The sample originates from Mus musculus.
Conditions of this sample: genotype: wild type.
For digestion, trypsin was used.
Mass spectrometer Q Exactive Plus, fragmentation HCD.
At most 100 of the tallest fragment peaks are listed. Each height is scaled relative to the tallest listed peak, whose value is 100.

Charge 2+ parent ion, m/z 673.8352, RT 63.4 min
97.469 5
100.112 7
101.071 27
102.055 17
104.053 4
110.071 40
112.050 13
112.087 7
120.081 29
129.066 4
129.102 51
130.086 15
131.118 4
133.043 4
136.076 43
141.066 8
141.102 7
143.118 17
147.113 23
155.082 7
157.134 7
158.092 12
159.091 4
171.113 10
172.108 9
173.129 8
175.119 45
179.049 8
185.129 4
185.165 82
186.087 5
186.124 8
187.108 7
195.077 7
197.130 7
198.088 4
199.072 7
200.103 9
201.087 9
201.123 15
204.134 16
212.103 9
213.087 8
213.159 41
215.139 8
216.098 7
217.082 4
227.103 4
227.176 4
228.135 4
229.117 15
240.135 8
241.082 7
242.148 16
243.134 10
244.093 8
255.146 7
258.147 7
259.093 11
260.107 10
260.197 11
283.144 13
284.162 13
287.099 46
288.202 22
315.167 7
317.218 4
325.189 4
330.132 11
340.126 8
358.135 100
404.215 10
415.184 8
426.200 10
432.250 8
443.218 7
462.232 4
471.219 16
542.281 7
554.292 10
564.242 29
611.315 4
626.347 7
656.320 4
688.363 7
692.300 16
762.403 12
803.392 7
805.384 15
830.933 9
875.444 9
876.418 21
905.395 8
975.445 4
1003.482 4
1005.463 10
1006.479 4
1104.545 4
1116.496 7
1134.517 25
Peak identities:
147.113 y1 +K
404.215 y3 +AE[Carbamidomethyl]
564.242 y4 +C[Carbamidomethyl]
692.300 y5 +Q
805.384 y6 +I
876.418 y7 +A
1005.463 y8 +E
1134.517 y9 +E
213.159 b2 +LV
542.281 b5 +EEA
129.102 y1-H2O
130.086 y1-NH3
315.167 y2-H2O
1116.496 y9-H2O
185.165 a2
101.071 imm(Q)
102.055 imm(E)
133.043 imm(C(cam))
Top candidate: LVEEAIQC[Carbamidomethyl]AE[Carbamidomethyl]K
Conf.: low
Also possible: LVEEAIQC[Carbamidomethyl]AEK[Carbamidomethyl] (very low)
These differ only in where the modification sits.
Precursor neutral mass: 1345.656 Da